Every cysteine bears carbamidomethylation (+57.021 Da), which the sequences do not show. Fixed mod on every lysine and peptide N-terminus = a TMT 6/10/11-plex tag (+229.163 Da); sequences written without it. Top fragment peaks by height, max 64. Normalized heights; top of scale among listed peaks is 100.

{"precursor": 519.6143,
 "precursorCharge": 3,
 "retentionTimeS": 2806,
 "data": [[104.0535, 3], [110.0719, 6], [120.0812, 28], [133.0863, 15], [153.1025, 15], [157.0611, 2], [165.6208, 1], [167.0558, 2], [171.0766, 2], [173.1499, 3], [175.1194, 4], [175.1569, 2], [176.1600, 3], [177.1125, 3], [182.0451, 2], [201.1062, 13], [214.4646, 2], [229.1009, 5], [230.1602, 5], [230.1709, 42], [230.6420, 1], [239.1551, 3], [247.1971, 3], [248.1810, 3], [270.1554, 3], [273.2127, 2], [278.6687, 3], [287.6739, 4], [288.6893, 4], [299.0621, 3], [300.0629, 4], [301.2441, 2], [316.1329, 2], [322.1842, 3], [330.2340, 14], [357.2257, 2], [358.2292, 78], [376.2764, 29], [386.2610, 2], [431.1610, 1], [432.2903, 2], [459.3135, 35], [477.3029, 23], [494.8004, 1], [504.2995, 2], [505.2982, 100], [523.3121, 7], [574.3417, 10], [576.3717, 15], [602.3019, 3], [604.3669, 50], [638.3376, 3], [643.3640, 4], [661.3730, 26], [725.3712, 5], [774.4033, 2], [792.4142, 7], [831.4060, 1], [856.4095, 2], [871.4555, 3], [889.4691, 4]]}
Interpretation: QFVPMSDM[+15.9949]K, probability 0.99
Formula: C63[13C]8H115N13[15N]2O19S2
Calculated monoisotopic mass: 1555.8144 Da
Share of listed intensity explained: 80%
Bond coverage: 8 of 8
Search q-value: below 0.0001
Protein: Titin (Ttn, A2ASS6)
Residues: 33781-33789
Taxon: Mus musculus
Observed mass: 1555.821 Da
Order not shown by the fragments: none
Labelled peaks: 104.0535 is imm. M, 120.0812 is imm. F, 201.1062 is PM-CO internal, 229.1009 is PM internal, 230.1709 is cleaved tag, 316.1329 is PMS internal, 330.2340 is a1, 358.2292 is b1, 376.2764 is y1, 431.1610 is PMSD internal, 459.3135 is y2-CH4SO, 477.3029 is a2, 505.2982 is b2, 523.3121 is y2, 574.3417 is y3-CH4SO, 576.3717 is a3, 604.3669 is b3, 638.3376 is y3, 661.3730 is y4-CH4SO, 725.3712 is y4, 792.4142 is y5-CH4SO, 856.4095 is y5, 889.4691 is y6-CH4SO

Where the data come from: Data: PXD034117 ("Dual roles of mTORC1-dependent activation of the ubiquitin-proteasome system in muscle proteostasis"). Sample from Mus musculus. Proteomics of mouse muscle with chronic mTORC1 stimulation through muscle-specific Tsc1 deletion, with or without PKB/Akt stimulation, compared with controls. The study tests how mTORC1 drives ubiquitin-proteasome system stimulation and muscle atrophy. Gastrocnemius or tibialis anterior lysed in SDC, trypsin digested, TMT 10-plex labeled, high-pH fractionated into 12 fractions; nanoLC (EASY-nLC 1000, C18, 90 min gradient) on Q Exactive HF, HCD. Recorded for this sample: material: skeletal muscle. Protease: trypsin. The measurements were made on Q Exactive HF.